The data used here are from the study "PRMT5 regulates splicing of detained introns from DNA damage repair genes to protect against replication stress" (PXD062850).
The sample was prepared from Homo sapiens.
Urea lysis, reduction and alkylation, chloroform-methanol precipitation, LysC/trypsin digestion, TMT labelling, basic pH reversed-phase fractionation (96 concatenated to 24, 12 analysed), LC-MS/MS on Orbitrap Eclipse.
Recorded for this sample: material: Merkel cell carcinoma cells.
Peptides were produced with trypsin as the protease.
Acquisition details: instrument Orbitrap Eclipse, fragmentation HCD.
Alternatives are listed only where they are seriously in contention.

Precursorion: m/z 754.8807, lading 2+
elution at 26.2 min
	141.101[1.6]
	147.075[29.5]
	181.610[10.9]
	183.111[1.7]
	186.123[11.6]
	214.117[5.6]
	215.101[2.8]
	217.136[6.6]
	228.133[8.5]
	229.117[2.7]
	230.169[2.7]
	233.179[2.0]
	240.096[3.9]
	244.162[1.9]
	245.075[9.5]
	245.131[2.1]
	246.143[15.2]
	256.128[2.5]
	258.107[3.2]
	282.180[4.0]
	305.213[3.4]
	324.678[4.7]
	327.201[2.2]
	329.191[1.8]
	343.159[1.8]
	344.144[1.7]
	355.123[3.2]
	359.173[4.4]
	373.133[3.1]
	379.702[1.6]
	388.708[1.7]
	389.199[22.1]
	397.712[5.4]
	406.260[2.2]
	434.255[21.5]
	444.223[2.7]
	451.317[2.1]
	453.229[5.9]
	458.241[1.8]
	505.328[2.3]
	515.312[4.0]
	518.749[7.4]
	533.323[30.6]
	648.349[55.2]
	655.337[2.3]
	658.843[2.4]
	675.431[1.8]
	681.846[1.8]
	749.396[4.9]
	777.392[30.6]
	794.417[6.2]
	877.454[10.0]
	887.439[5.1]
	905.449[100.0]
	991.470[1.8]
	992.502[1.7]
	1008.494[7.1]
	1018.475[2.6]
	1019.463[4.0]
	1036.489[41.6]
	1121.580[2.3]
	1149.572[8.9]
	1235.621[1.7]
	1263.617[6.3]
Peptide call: [TMTpro]-EVDEQMLNVQ
Confidence: very strong, 99%
PTMs: a TMTpro tag on the N-terminus | Chemical formula: C57[13C]7H106N14[15N]2O23S | Theoretical neutral mass: 1507.7513 Da | Precursor error: -2.9 ppm | Matched intensity: 82% | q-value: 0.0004 | Precursor neutral mass: 1507.747 Da | Order not shown by the fragments: none
Assignments: 147.075 = y1, 246.143 = y2, 434.255 = b1, 533.323 = b2, 648.349 = b3, 777.392 = b4, 905.449 = b5, 1036.489 = b6, 1149.572 = b7, 1263.617 = b8, 228.133 = y2-H2O, 229.117 = y2-NH3, 343.159 = y3-NH3, 515.312 = b2-H2O, 887.439 = b5-H2O, 1018.475 = b6-H2O, 1019.463 = b6-NH3, 406.260 = a1, 505.328 = a2, 749.396 = a4, 877.454 = a5, 1008.494 = a6, 1121.580 = a7, 1235.621 = a8, 186.123 = int. NV-CO, 214.117 = int. NV, 215.101 = int. VD, 217.136 = int. ML-CO, 240.096 = int. EQ-H2O, 245.075 = int. DE, 245.131 = int. ML, 258.107 = int. EQ, 327.201 = int. LNV, 344.144 = int. VDE, 355.123 = int. DEQ-H2O, 359.173 = int. MLN, 373.133 = int. DEQ, 458.241 = int. MLNV, 305.213 = intact tag